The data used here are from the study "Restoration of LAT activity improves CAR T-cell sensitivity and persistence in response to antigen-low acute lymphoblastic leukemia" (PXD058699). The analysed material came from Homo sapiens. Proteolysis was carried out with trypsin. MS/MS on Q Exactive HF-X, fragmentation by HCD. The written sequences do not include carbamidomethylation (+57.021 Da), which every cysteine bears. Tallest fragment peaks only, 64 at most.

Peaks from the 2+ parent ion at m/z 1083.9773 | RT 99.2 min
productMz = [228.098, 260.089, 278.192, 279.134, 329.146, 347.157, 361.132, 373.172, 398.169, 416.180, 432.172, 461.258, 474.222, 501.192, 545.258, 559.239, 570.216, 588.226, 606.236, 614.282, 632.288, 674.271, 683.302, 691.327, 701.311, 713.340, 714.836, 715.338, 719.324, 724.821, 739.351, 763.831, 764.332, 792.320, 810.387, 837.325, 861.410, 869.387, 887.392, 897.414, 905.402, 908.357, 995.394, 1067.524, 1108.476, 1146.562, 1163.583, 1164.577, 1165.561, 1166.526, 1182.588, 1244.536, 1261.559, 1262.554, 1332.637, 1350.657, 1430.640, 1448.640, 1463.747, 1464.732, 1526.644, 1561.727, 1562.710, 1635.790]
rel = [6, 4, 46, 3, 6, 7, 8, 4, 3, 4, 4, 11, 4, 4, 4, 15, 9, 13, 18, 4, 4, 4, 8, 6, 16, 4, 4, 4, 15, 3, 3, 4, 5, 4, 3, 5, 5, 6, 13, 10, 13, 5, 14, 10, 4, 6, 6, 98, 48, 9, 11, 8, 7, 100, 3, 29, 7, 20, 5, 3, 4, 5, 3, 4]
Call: SSATSGDIWPGLSAYDNS(+79.97)PR(+6.02)
Assignment confidence: 0.99
Theoretical neutral mass: 2165.9362 Da; Share of listed intensity explained: 74%; Cleavages seen: 11 of 19; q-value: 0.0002; Source protein: Bcl-2-associated transcription factor 1 (BCLAF1, Q9NYF8); Organism: Homo sapiens; Order taken from the database: S1-T4, S5-D7, P10-G11, N17-S18, P19-R20
Matched peaks:
y2 278.192
y4 559.239
y5 674.271
y6 837.325
y7 908.357
y8 995.394
y9 1108.476
y11 1262.554
y12 1448.640
y12++ 724.821
y13 1561.727
b4 347.157
b7 606.236
b8 719.324
b9 905.402
y4-H3PO4 461.258
y6-H3PO4 739.351
y7-H3PO4 810.387
y8-H3PO4 897.414
y10-H3PO4 1067.524
y11-H3PO4 1164.577
y11-H2O 1244.536
y12-H3PO4 1350.657
y12-H2O 1430.640
y13-H3PO4 1463.747
y15-H3PO4 1635.790
b3-H2O 228.098
b4-H2O 329.146
b5-H2O 416.180
b7-H2O 588.226
b8-H2O 701.311
b9-H2O 887.392
a8 691.327
internal SGD 260.089
internal SGDI 373.172